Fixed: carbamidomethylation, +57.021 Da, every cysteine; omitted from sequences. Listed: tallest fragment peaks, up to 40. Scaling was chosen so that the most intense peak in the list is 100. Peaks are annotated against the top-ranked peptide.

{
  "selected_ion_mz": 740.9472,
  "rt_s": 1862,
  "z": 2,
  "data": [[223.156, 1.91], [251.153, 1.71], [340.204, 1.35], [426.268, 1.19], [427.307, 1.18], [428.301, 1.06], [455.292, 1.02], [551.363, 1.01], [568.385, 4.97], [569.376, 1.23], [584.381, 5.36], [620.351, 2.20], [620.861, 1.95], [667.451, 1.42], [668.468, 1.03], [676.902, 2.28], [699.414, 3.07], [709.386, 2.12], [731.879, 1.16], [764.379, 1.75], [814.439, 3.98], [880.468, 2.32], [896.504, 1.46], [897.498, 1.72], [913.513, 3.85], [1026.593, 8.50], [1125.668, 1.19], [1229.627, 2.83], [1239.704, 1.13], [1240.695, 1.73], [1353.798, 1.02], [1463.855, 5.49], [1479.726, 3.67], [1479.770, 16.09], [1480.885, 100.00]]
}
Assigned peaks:
- 1480.885: parent
- 1026.593: y9
- 584.381: y5
- 568.385: b5
- 814.439: y7
- 913.513: y8
- 699.414: y6
- 880.468: b8-NH3
- 676.902: y12²⁺
- 620.351: y11²⁺
- 897.498: b8
- 667.451: b6
- 426.268: internal-NVLV
- 1125.668: y10
- 1239.704: y11
- 455.292: b4
- 551.363: b5-NH3
Proposed peptide: KLNVLVDDLPAKR (prob. 99%)
Molecular formula: C66H117N19O19
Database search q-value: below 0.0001
Protein: DNA repair protein RecN (CCNA_02062, A0A0H3C835)
Protein positions: 324-336
Organism: Caulobacter vibrioides
Neutral mass: 1479.880 Da
Order not shown by the fragments: L9-R13

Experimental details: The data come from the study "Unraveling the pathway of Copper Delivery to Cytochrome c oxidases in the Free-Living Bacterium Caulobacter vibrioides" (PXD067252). Sample: Caulobacter vibrioides NA1000. Cleavage enzyme: trypsin. The instrument in this experiment was timsTOF Pro.